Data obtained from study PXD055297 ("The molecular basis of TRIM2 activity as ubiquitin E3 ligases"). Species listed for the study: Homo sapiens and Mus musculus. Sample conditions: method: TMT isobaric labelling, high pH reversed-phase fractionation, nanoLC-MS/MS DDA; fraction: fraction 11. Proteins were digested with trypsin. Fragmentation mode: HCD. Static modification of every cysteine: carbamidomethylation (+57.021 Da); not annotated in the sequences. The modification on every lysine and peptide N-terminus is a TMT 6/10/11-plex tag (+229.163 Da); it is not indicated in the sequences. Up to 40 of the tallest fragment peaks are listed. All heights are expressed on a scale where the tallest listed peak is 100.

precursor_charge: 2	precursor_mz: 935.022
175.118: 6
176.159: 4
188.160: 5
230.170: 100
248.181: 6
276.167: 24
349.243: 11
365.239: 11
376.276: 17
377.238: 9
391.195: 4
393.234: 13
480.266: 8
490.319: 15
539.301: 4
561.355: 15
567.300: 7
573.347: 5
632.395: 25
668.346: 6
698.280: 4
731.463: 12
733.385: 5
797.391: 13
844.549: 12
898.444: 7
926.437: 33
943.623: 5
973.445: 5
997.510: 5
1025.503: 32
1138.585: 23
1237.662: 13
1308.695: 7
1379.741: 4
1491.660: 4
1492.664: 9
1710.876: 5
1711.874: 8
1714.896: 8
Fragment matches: 376.276 = y1 +K | 490.319 = y2 +N | 561.355 = y3 +A | 632.395 = y4 +A | 731.463 = y5 +V | 844.549 = y6 +L | 943.623 = y7 +V | 393.234 = b1 +Y | 480.266 = b2 +S | 567.300 = b3 +S | 668.346 = b4 +T | 797.391 = b5 +E | 926.437 = b6 +E | 1025.503 = b7 +V | 1138.585 = b8 +L | 1237.662 = b9 +V | 1308.695 = b10 +A | 1379.741 = b11 +A | 365.239 = a1 | 539.301 = a3 | 898.444 = a6 | 997.510 = a7 | 230.170 = intact tag
Peptide call: YSSTEEVLVAANK 99%
Modifications: only the fixed ones
Chemical formula: C77[13C]8H139N17[15N]2O27
Theoretical neutral mass: 1868.0297 Da
Matched intensity: 76%
Backbone bonds with an ion: 12 of 12
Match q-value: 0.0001
Precursor neutral mass: 1868.029 Da
Residues the ladder does not order: none